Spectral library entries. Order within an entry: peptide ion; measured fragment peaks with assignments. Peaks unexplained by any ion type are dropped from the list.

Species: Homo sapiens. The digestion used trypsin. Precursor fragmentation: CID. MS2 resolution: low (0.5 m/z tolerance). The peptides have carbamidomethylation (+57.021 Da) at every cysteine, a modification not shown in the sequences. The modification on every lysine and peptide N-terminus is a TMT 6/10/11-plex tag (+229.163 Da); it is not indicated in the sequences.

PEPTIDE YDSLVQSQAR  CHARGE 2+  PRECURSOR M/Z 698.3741
1222.68/8% b(9) M+1
1221.63/10% b(9)
1150.66/9% b(8)
1133.58/6% b(8)-NH3
1003.44/28% y(9)
936.34/11% b(6) M+1
935.45/23% b(6)
889.47/29% y(8) M+1
888.44/100% y(8)
808.48/12% b(5) M+1
807.44/47% b(5)
801.48/6% y(7)
709.32/6% b(4) M+1
708.32/26% b(4)
689.16/34% precursor-H2O^2+
680.33/10% a(4)
595.27/18% b(3)
590.25/5% y(5) M+1
589.29/13% y(5)
509.11/11% b(2) M+1
508.29/91% b(2)
461.33/10% y(4)
393.25/13% b(1)
365.25/6% a(1)
How sure: 99%

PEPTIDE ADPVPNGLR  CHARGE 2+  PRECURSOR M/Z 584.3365
880.60/8% b(7)
823.65/6% b(6)
753.27/25% y(7) M+1
752.27/99% y(7)
612.27/14% b(4)
556.31/9% y(5)
513.33/7% b(3)
417.24/5% b(2) M+1
416.22/100% b(2)
301.33/5% b(1)
230.22/4% y(4)^2+
How sure: 99%

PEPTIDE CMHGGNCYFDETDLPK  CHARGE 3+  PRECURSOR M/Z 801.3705
1209.43/5% b(8)
1046.58/8% y(7)
965.51/96% b(14)^2+
931.42/9% y(6)
908.95/100% b(13)^2+
842.36/6% b(12)-H2O^2+
736.40/65% b(10)^2+
702.27/6% y(4) M+1
701.37/17% y(4)
678.81/20% b(9)^2+ or y(9)^2+
658.28/7% b(3)
605.47/21% b(8)^2+
586.55/24% y(3)
523.71/10% b(7)^2+ or y(7)^2+
474.30/7% y(2) M+1
473.41/82% y(2)
376.28/20% y(1)
How sure: 99%